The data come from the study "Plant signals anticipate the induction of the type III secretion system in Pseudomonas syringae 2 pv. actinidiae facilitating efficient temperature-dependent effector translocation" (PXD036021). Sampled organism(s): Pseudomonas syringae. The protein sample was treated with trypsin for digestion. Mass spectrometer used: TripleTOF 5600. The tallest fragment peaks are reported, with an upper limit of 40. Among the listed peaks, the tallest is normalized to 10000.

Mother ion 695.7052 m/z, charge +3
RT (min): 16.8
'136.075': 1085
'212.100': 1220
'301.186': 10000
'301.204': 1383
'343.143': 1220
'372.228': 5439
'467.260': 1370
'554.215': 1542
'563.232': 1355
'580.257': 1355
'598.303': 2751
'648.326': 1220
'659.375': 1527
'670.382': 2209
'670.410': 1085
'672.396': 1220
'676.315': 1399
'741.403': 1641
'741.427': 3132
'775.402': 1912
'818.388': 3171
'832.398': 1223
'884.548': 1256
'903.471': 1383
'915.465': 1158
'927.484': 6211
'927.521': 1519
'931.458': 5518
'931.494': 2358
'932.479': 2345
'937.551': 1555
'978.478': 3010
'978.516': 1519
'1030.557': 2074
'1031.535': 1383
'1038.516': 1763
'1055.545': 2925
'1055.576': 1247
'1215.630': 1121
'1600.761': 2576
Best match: VGVPNMYGLVQGEANAIAPGK
Conf.: 90%
Elemental formula: C92H149N25O28S | Theoretical neutral mass: 2084.0725 Da | Error: +10.2 ppm | Matched intensity: 65% | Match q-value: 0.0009 | Order not fixed by the main ion series: V1-V3, P4-N5, Y7-G8, N15-A16, P19-K21
Marked peaks: 136.08: Y immonium, 301.19: y3, 343.14: int. PNM, 372.23: y4, 467.26: b5, 563.23: int. PNMYG, 598.30: b6, 670.38: y7, 676.32: int. PNMYGL, 741.43: y8, 818.39: b8, 903.47: a9, 915.47: y18^2+, 927.48: y10, 931.46: b9, 1030.56: b10, 1038.52: y11-17, 1055.55: y11, 1215.63: b12, 1600.76: b16